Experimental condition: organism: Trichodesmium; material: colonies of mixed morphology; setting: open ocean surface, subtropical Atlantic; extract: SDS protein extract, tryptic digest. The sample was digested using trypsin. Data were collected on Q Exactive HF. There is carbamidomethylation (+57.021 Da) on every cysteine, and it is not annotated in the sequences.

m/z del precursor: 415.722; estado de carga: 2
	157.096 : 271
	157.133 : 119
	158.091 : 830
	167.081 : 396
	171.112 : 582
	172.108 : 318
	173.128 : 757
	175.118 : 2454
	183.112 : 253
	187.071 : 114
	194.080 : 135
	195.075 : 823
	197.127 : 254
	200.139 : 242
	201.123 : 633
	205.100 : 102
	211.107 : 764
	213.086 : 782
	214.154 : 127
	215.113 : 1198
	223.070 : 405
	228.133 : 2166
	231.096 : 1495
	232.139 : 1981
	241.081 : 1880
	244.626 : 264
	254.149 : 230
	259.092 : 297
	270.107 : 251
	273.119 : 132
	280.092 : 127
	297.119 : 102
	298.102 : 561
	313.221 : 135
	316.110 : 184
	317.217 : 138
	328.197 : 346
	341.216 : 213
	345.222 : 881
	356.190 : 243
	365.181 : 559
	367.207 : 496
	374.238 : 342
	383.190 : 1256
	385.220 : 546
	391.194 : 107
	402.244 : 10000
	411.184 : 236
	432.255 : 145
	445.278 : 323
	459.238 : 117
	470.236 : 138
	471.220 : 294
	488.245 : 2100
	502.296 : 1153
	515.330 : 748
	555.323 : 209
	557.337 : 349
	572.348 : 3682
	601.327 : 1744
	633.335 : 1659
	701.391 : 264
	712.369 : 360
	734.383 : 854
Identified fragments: 158.091 is y1-NH3, 171.112 is int(GI), 175.118 is y1, 187.071 is int(EG), 215.113 is y2-NH3, 228.133 is int(GIG), 231.096 is a2, 232.139 is y2, 241.081 is b2-H2O, 259.092 is b2, 298.102 is b3-H2O, 316.110 is b3, 328.197 is y3-NH3, 341.216 is int(GIGI), 345.222 is y3, 385.220 is y4-NH3, 402.244 is y4, 411.184 is b4-H2O, 515.330 is y5, 555.323 is y6-NH3, 572.348 is y6, 701.391 is y7
Peptide call: EEGIGIGR
Estimated probability: 99%
Modified residues: none | Calculated monoisotopic mass: 829.4294 Da | Intensity explained: 61% | Bonds covered: 7 of 7 | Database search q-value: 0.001 | Observed mass: 829.429 Da | Residues the ladder does not order: none